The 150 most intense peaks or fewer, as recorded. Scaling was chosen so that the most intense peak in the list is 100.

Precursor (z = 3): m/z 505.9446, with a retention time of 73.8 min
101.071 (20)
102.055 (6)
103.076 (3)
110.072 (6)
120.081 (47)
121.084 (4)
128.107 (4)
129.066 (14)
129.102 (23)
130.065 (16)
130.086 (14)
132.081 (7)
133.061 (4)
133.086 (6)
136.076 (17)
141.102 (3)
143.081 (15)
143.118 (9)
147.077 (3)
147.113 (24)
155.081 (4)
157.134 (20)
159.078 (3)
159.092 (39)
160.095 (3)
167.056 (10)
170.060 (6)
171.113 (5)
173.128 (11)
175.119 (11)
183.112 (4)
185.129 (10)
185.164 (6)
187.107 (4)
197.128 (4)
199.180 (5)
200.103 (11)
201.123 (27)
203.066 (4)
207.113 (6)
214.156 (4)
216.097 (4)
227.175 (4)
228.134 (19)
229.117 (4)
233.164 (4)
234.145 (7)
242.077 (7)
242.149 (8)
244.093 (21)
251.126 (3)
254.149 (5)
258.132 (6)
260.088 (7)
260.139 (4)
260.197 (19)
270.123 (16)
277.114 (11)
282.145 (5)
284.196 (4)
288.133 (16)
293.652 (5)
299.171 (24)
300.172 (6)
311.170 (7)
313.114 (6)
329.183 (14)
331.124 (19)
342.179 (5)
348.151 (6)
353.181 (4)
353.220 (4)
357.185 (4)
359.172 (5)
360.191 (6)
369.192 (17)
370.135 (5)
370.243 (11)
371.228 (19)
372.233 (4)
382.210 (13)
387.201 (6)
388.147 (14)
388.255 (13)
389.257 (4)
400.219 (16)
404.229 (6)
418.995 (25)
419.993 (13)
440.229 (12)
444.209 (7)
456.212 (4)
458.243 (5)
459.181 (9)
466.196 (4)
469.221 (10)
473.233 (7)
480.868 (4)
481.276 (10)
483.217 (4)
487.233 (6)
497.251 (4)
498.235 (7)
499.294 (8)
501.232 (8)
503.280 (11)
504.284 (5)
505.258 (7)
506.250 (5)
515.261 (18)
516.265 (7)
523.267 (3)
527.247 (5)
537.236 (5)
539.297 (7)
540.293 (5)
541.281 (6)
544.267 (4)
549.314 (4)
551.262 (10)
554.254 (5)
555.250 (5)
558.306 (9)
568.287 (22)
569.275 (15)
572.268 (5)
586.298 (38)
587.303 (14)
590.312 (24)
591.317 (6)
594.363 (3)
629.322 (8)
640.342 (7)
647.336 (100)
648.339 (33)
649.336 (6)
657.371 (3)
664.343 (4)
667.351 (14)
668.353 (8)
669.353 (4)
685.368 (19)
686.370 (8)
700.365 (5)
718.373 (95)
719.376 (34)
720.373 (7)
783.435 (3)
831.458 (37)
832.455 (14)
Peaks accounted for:
  647.34 y6
  718.37 y7
  159.09 Imm-W
  586.30 b5
  831.46 y8
  719.38 y7 iso1
  648.34 y6 iso1
  201.12 TV internal
  147.11 y1
  590.31 y5
  299.17 VQA internal
  129.10 y1-H2O
  568.29 b5-H2O
  244.09 DQ internal
  101.07 Imm-Q
  157.13 LA-CO internal
  371.23 y3-NH3
  685.37 b6
  331.12 SDQ internal
  260.20 y2
  228.13 VQ internal
  515.26 b4
  369.19 b3-H2O
  400.22 TVQA internal
  270.12 b2-H2O
  288.13 b2
  569.28 b5-NH3
  667.35 b6-H2O
  388.15 GSDQ internal
  832.46 y8 iso1
  130.09 y1-NH3
  129.07 AG internal
  329.18 TVQ internal
  587.30 b5 iso1
  388.26 y3
  503.28 y4
  200.10 QA internal
  370.24 y3-H2O
  173.13 TV-CO internal
  185.13 LA internal
  143.12 AV-CO internal
  558.31 a5
  629.32 y6-H2O
  242.15 QL internal
  668.35 b6-H2O iso1
  686.37 b6 iso1
  260.09 GSD internal
  444.21 SDQL internal
  242.08 GSD-H2O internal
  516.27 b4 iso1
  498.24 b4-NH3
  311.17 TVQ-H2O internal
  720.37 y7 iso2
  387.20 b3
  313.11 SDQ-H2O internal
  300.17 VQA internal iso1
  649.34 y6 iso2
  591.32 y5 iso1
  171.11 AV internal
  504.28 y4 iso1
  700.37 y7-H2O
  260.14 a2
  372.23 y3-NH3 iso1
  183.11 TV-H2O internal
  216.10 AGS internal
  497.25 b4-H2O
  389.26 y3 iso1
  284.20 AVL internal
  669.35 b6-H2O iso2
  214.16 QL-CO internal
  203.07 SD internal
  160.10 Imm-W iso1
  657.37 a6
Assignment: WTVQAVLAGSDQLK, firm, 99%
Monoisotopic mass: 1514.8093 Da
Share of listed intensity explained: 68%
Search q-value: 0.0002
Precursor neutral mass: 1514.812 Da
Stretches of unproven order: W1-T2

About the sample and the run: Sample origin: Drosophila melanogaster. Protein cleavage by trypsin. Recorded with HCD fragmentation (instrument: Q Exactive).